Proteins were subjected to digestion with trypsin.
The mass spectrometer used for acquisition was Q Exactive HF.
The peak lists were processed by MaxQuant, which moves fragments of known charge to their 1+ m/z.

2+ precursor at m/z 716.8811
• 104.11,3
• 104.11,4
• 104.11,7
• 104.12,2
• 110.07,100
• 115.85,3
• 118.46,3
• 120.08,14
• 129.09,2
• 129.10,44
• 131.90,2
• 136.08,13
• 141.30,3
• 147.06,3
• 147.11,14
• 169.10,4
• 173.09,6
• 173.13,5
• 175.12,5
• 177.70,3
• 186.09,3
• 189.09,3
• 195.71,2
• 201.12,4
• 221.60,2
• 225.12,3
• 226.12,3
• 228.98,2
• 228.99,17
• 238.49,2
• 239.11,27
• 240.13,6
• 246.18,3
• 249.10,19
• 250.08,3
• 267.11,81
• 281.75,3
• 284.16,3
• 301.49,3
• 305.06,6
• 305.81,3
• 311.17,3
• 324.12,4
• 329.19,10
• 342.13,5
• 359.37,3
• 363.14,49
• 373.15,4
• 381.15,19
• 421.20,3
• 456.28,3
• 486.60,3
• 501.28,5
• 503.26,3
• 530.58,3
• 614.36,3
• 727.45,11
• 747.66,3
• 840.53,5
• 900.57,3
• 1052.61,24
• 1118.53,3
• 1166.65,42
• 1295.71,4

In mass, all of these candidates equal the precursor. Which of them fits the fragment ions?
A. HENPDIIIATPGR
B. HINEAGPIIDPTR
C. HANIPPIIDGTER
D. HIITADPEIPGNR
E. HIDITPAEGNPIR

It is A, HENPDIIIATPGR. b and y ions with a match: 11 for A, 2 for B, 2 for C, 2 for D and 2 for E.

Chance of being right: 99%
Peak labels:
175.12 → y1 +R
329.19 → y3 +PG
501.28 → y5 +AT
614.36 → y6 +I
727.45 → y7 +I
840.53 → y8 +I
1052.61 → y10 +PD
1166.65 → y11 +N
1295.71 → y12 +E
267.11 → b2 +HE
381.15 → b3 +N
249.10 → b2-H2O
363.14 → b3-H2O
239.11 → a2
173.09 → int(AT)
110.07 → imm(H)